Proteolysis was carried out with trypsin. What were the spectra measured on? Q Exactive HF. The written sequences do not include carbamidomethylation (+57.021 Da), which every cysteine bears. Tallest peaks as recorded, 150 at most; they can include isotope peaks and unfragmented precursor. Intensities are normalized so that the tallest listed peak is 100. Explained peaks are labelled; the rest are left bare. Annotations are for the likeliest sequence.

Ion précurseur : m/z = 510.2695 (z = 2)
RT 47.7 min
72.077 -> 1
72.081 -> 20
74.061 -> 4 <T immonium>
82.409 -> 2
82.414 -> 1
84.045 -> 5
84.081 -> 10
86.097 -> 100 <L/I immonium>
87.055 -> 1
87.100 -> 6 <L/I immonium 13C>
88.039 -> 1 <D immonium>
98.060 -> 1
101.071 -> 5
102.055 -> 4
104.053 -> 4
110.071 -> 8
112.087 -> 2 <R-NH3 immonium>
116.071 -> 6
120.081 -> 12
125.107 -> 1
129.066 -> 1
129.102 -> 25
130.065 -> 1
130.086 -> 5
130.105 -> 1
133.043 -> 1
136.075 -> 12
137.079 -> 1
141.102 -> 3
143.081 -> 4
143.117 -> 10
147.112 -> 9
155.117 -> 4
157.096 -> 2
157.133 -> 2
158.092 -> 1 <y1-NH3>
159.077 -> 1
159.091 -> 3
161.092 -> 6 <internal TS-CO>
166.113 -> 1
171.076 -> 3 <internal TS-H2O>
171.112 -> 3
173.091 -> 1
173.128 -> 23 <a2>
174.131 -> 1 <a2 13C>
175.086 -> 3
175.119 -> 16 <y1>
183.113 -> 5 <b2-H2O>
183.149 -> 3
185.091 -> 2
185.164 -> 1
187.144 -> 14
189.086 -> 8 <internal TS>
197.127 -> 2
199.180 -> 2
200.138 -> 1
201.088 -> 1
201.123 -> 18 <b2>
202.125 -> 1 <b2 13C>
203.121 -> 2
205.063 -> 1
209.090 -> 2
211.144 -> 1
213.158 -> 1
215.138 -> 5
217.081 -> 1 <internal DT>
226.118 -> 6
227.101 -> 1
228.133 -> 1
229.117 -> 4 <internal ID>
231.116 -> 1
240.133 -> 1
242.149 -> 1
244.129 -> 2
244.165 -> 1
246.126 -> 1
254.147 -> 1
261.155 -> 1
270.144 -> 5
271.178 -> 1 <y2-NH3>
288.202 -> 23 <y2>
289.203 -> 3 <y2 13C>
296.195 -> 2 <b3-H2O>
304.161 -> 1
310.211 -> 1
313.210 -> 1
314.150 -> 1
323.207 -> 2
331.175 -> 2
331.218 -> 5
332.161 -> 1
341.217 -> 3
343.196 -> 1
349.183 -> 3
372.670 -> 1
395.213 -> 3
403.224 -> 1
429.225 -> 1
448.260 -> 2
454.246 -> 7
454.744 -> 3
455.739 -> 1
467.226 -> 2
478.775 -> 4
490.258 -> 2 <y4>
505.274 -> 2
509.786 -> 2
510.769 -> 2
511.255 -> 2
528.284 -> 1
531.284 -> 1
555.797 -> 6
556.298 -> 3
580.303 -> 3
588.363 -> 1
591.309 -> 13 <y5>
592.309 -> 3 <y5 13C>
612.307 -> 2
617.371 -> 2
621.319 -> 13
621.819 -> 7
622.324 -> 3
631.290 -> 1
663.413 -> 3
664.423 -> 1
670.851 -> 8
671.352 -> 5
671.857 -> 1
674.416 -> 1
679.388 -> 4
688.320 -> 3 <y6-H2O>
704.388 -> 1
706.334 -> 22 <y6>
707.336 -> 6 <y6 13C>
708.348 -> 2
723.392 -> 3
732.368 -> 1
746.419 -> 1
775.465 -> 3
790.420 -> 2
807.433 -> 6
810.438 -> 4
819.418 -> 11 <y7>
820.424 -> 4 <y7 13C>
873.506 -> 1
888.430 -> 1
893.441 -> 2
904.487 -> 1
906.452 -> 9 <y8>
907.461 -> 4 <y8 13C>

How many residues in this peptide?
The peptide has 9 residues.

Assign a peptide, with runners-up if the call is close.
LSIDTSDIR [90%]

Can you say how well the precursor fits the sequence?
Computed m/z 510.2720, giving -4.9 ppm error.

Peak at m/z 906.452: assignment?
mz=906.452; ion=y8; description=the last 8 residues (SIDTSDIR), charge 1+

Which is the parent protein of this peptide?
Transmembrane protein 177 (100113831, A0A7M7G3T2), residues 119 to 127.

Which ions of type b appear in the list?
b2.